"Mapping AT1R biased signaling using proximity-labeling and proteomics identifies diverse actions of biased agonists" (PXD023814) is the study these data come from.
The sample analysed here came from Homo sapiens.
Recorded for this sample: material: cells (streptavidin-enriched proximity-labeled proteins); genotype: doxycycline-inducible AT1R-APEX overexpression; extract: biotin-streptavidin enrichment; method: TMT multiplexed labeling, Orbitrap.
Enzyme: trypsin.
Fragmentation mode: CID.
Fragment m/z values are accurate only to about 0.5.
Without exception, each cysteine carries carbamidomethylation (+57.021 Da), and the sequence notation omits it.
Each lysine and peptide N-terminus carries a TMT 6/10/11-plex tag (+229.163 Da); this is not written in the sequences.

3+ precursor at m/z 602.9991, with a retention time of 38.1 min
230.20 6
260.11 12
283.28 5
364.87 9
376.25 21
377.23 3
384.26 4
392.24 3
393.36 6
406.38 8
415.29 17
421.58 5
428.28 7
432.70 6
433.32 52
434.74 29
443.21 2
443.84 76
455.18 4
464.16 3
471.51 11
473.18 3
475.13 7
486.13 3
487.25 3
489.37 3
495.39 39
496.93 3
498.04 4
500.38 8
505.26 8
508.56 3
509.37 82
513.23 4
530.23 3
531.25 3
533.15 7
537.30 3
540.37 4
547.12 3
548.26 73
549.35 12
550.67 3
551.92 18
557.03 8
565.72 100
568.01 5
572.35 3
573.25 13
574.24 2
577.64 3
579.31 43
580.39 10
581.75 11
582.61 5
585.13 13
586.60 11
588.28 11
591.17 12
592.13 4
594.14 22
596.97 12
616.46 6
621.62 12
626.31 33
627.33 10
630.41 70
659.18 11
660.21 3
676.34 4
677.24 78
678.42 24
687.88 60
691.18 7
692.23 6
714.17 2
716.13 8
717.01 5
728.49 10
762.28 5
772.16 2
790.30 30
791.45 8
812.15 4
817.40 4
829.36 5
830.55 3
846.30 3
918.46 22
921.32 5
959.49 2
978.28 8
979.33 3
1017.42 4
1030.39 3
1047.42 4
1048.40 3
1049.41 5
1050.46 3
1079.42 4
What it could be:
1. VVHYTGMLEDGK | 99%
Calculated mass: 1805.9752 Da
Explained intensity: 63%
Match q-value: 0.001
Protein: Peptidyl-prolyl cis-trans isomerase FKBP1A (FKBP1A, P62942)
Location: 24-35
Precursor neutral mass: 1805.975 Da
Order taken from the database: V1-V2, H3-Y4
Peak assignments: 376.25 = y(1); 433.32 = y(2); 548.26 = y(3); 677.24 = y(4); 790.30 = y(5); 921.32 = y(6); 978.28 = y(7); 1079.42 = y(8); 540.37 = y(8)++; 428.28 = b(2); 728.49 = b(4); 364.87 = b(4)++; 829.36 = b(5); 443.84 = b(6)++; 1017.42 = b(7); 509.37 = b(7)++; 565.72 = b(8)++; 630.41 = b(9)++; 687.88 = b(10)++; 716.13 = b(11)++; 530.23 = y(3)-H2O; 434.74 = b(6)-H2O++; 500.38 = b(7)-H2O++; 557.03 = b(8)-H2O++; 537.30 = a(3); 415.29 = y(2)-H2O or b(5)++; 621.62 = y(9)++ or b(9)-H2O++; 596.97 = parent-H2O+++; 377.23 = y(1) iso1; 549.35 = y(3) iso1; 678.42 = y(4) iso1; 791.45 = y(5) iso1; 830.55 = b(5) iso1; 979.33 = y(7) iso1